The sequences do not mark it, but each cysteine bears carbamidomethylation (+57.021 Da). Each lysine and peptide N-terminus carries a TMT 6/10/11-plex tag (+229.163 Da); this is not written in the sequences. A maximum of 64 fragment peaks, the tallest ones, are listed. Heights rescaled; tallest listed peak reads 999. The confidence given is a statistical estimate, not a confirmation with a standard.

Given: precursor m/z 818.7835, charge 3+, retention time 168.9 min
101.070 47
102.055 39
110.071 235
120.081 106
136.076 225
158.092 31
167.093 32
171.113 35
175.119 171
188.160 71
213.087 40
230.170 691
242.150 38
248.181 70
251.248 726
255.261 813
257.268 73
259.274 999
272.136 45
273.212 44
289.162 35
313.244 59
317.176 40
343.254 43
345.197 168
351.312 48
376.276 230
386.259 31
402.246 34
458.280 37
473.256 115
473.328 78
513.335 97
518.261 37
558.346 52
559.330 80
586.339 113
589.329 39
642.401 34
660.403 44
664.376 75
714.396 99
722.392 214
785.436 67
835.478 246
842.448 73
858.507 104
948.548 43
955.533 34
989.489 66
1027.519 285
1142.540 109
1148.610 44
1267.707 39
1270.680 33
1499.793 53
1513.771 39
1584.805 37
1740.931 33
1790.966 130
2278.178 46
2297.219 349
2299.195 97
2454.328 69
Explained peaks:
y_1 +R: 175.119
y_2 +N: 289.162
y_3 +I: 402.246
y_5 +YV: 664.376
y_8 +YAE: 1027.519
y_9 +D: 1142.540
y_10 +K: 1499.793
y_13 +AGL: 1740.931
b_1 +D: 345.197
b_2 +Q: 473.256
b_3 +L: 586.339
b_4 +Q: 714.396
b_5 +A: 785.436
b_6 +G: 842.448
b_7 +L: 955.533
b_12: 1790.966
y_1-NH3: 158.092
y_2-NH3: 272.136
a_3: 558.346
precursor: 2454.328
int(AGL): 242.150
imm. Q: 101.070
imm. E: 102.055
imm. Y: 136.076
cleaved tag: 230.170
Possible peptides:
1. DQLQAGLKDYAEYVINR, 0.99
Modifications: only the fixed ones
Formula: C104[13C]8H178N26[15N]2O33
Calculated monoisotopic mass: 2453.3320 Da
Cleavages seen: 13 of 16
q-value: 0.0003
Protein's organism: Mytilus galloprovincialis
Neutral mass: 2453.329 Da

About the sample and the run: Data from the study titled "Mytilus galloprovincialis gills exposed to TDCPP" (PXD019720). Sample from Mytilus galloprovincialis. Conditions of this sample: run type: fraction series; material: gills; mixed conditions: control, solvent control (acetone) and TDCPP 10 µg/L at 7 and 28 days; extract: high pH reversed-phase peptide fraction; fraction: fraction 5. Proteins were digested with trypsin. Spectrometer: LTQ Orbitrap Elite.